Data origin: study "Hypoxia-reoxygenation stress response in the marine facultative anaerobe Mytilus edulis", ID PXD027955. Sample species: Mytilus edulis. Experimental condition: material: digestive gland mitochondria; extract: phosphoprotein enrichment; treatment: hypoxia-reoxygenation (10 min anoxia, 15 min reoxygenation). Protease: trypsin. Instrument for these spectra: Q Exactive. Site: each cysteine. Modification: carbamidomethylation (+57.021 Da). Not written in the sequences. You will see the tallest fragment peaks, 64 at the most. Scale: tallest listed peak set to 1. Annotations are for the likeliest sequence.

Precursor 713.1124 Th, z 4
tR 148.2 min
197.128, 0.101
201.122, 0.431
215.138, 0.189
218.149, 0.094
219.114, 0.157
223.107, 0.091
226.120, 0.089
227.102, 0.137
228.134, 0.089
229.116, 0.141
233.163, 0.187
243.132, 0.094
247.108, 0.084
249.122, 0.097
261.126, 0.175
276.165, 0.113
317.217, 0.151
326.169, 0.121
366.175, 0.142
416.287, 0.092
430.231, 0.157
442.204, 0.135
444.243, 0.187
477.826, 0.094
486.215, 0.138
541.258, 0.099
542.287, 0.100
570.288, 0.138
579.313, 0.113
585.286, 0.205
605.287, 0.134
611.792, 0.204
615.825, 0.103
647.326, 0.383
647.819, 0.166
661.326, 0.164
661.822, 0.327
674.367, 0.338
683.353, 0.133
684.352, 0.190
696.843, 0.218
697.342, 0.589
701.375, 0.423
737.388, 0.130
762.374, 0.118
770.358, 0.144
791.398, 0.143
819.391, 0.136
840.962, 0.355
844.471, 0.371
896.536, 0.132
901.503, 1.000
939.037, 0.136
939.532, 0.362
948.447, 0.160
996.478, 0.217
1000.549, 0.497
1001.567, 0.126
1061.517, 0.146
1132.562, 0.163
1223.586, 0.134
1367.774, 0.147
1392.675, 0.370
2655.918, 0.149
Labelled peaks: b2-CH4SO+ at 197.128, y2-NH3+ at 201.122, y2+ at 218.149, int. GGI at 228.134, b2+ at 261.126, y3+ at 317.217, int. PEV at 326.169, int. LDH at 366.175, y4+ at 416.287, b8++ at 442.204, b11++ at 611.792, y12-NH3++ at 647.326, b12++ at 661.326, y6+ at 674.367, b13++ at 696.843, y8+ at 844.471, y9+ at 901.503, b9+ at 996.478, y10+ at 1000.549, b13+ at 1392.675
Hits:
#1 IM[Oxidation]AGELDHLPEVAFYM[Oxidation]VGGIEEVVAK (high)
Modified residues: oxidation on M2 and oxidation on M16
Molecular formula: C128H201N29O40S2
Precursor mass error: +6.2 ppm
Source protein: ATP synthase subunit beta (MEDL_31158, A0A8S3S6H1)
Organism: Mytilus edulis
Measured neutral mass: 2848.420 Da
Residues whose order the peaks leave open: I1-M2, A3-H8, P10-E11, F14-M16, G19-I20, A25-K26